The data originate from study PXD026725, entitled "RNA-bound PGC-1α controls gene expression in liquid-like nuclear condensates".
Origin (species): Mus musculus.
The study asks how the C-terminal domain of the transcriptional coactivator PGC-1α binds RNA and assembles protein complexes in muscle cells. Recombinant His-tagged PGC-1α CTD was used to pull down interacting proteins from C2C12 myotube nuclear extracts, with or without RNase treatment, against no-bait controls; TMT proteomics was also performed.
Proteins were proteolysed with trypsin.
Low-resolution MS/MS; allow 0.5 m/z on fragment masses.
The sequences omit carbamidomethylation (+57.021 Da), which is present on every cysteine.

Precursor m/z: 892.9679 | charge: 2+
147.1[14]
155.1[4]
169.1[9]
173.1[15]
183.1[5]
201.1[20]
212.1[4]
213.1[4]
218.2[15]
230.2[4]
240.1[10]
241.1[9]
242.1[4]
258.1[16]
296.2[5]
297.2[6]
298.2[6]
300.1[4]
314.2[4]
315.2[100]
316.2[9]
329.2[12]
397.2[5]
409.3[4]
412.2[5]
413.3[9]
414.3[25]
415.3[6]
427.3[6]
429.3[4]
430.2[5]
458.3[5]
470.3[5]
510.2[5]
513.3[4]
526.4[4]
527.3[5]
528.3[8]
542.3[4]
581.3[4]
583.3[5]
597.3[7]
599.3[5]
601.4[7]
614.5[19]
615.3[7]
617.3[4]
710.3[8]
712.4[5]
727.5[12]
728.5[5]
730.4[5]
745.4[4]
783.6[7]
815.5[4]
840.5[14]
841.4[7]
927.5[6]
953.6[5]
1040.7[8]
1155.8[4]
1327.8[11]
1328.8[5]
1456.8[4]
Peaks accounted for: 147.1 = y1 +K | 218.2 = y2 +A | 315.2 = y3 +P | 414.3 = y4 +V | 513.3 = y5 +V | 614.5 = y6 +T | 727.5 = y7 +I | 840.5 = y8 +L | 953.6 = y9 +L | 1040.7 = y10 +S | 1155.8 = y11 +D | 1327.8 = y13 +GD | 1456.8 = y14 +E | 201.1 = b2 +AE | 329.2 = b3 +Q | 458.3 = b4 +E | 745.4 = b7 +GDD | 297.2 = y3-H2O | 397.2 = y4-NH3 | 183.1 = b2-H2O | 927.5 = b9-H2O | 173.1 = a2 | 430.2 = a4 | 415.3 = y4 M+1 | 615.3 = y6 M+1 | 728.5 = y7 M+1 | 841.4 = y8 M+1 | 1328.8 = y13 M+1
Suggested sequence: AEQEGDDSLLITVVPAK (0.99)
PTMs: none
Formula: C77H129N19O29
Calculated monoisotopic mass: 1783.9204 Da
Error: +0.5 ppm
Intensity explained: 62%
Bonds covered: 14 of 16
Protein match: Nexilin (Nexn, G4W8R3)
Species: Mus musculus
Order not shown by the fragments: A1-E2, G5-D6